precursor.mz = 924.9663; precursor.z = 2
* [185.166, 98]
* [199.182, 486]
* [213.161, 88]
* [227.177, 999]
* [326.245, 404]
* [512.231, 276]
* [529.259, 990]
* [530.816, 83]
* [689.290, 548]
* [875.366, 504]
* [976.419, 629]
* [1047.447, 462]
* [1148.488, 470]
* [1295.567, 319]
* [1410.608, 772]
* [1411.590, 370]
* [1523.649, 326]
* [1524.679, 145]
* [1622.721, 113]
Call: LIVIDFTATWC[+57.0215]PPC[+57.0215]R
Confidence: secure, 99%
Mods: carbamidomethylation on C11 and carbamidomethylation on C14
Chemical formula: C84H129N21O22S2
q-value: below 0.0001
From protein: Thioredoxin H3 (TRX3, Q42403)
Location: 29-43
Neutral mass: 1847.918 Da
Stretches of unproven order: P12-R15
Ion assignments:
ion	m/z
b2	227.177
y4	529.259
y11	1410.608
y7	976.419
y5	689.290
y6	875.366
a2	199.182
y9	1148.488
y8	1047.447
b3	326.245
y12	1523.649
y10	1295.567
y4-17	512.231
y13	1622.721
internal-IV-28	185.166
internal-IV	213.161

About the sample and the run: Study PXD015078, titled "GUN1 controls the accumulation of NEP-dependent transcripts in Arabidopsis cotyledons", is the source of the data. Derived from Arabidopsis thaliana. Conditions of this sample: strain: Col-0; genotype: wild type; material: seedlings (cotyledons); treatment: lincomycin; time: 6 days after sowing; extract: soluble protein fraction. The enzyme used for digestion was trypsin. The measurements were made on Q Exactive.